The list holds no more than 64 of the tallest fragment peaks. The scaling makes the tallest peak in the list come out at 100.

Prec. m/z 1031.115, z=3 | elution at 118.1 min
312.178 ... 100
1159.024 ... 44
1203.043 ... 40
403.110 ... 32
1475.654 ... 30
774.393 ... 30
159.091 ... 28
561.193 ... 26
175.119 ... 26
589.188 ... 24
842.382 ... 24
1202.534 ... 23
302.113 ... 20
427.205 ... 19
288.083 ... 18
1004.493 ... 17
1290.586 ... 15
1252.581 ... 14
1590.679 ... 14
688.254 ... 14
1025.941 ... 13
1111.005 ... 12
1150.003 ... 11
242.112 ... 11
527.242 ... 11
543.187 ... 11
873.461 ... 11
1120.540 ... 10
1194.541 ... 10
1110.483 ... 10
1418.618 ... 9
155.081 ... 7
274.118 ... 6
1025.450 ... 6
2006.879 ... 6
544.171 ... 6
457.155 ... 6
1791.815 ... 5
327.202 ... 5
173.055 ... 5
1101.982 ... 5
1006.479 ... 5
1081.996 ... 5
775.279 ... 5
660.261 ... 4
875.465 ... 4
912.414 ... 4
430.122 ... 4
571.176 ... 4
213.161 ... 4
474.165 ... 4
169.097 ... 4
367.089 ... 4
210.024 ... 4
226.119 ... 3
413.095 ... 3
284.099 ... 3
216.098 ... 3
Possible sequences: {"DGDDWVSPGIGSDTVDGGAGNDMVSFIDHR": "99%"}
Elemental formula: C129H191N37O50S
Calculated mass: 3090.3261 Da
Explained intensity: 78%
Organism: Ruegeria pomeroyi
Order not fixed by the main ion series: D1-G2, G11-V15, G17-A19, G20-D22, S25-I27
Peak assignments:
312.178  y2
1159.024  y23(2+)
1203.043  y24(2+)+i
403.110  b4
1475.654  y14
774.393  y6
159.091  imm(W)
561.193  a5
175.119  y1
589.188  b5
1202.534  y24(2+)
302.113  internal DW
427.205  y3
288.083  b3
1004.493  y8
1290.586  y11
1590.679  y15
688.254  b6
1150.003  y23-H2O(2+)
242.112  internal SPG
527.242  internal PGIGSD
873.461  y7
1110.483  y22(2+)
155.081  internal PG
274.118  internal DW-CO
1025.450  y20(2+)
173.055  b2
1101.982  y22-NH3(2+)
1081.996  y21(2+)
775.279  b7
660.261  a6
571.176  b5-H2O
474.165  internal GDDW

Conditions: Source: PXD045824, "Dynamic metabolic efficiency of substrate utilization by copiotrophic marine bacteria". Species listed for the study: Alteromonas macleodii and Ruegeria pomeroyi DSS-3. Conditions of this sample: strain: DSS-3; material: cells; medium: acetate. The protease used was trypsin. Source instrument: Orbitrap Fusion.